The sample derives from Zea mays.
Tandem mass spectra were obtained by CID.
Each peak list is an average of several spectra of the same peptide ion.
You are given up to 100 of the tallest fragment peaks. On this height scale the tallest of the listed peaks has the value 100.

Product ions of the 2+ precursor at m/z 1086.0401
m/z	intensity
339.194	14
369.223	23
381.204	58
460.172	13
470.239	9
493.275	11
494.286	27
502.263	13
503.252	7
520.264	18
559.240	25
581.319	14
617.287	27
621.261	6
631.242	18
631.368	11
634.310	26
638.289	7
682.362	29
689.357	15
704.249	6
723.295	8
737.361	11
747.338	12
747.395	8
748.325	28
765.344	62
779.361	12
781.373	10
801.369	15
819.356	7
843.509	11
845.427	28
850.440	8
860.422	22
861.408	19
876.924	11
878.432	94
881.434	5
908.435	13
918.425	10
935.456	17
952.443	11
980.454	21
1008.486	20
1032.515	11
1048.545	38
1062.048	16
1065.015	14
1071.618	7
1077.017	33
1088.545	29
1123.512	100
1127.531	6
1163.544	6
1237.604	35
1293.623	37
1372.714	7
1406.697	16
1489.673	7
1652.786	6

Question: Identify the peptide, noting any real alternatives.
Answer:
1. LVGSYNMLGIN[+0.9840]YYTSIFSK | 0.99

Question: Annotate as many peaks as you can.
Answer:
b4-H2O: 339.194
y3: 381.204
y4: 494.286
b5-H2O: 502.263
b5: 520.264
y5: 581.319
b6-NH3: 617.287
b6: 634.310
y6: 682.362
a7: 737.361
b7-H2O: 747.338
b7-NH3: 748.325
b7: 765.344
y7: 845.427
a8: 850.440
b8-H2O: 860.422
b8-NH3: 861.408
b8: 878.432
b9-NH3: 918.425
b9: 935.456
y8: 1008.486
b10: 1048.545
p-H2O^2+: 1077.017
y9: 1123.512
b11: 1163.544
y11: 1293.623
y12: 1406.697
b13: 1489.673

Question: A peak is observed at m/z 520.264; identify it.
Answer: You are looking at b5 at m/z 520.264, which corresponds to the first 5 residues (LVGSY), charge 1+.

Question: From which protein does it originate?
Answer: 4-hydroxy-7-methoxy-3-oxo-3,4-dihydro-2H-1,4-benzoxazin-2-yl glucoside beta-D-glucosidase 2, chloroplastic (GLU2, Q41761), residues 372 to 390.